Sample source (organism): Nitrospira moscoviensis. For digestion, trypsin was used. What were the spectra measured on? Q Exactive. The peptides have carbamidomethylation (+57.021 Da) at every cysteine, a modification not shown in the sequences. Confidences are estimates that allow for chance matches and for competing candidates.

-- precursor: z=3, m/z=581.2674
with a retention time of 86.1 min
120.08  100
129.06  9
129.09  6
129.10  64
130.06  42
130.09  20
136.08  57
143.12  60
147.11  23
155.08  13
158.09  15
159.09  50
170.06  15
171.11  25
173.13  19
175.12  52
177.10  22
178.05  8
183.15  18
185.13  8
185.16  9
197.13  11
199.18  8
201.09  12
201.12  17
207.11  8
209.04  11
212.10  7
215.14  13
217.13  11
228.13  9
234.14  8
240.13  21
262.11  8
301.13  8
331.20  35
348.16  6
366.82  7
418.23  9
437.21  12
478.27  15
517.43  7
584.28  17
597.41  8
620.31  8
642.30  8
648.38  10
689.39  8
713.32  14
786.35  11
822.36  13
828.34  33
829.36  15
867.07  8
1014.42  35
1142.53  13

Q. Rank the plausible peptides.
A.
1) VAGGWEKWDEFFDR (confident, 99%)

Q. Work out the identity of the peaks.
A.
imm(F) 120.08
a2 143.12
y1 175.12
imm(W) 159.09
y7 1014.42
y6 828.34
b2 171.11
y4 584.28
y1-NH3 158.09
y5 713.32
y8 1142.53
y3 437.21
y12²⁺ 786.35
internal-AG 129.06
b3 228.13
internal-GGW 301.13
y5-H2O²⁺ 348.16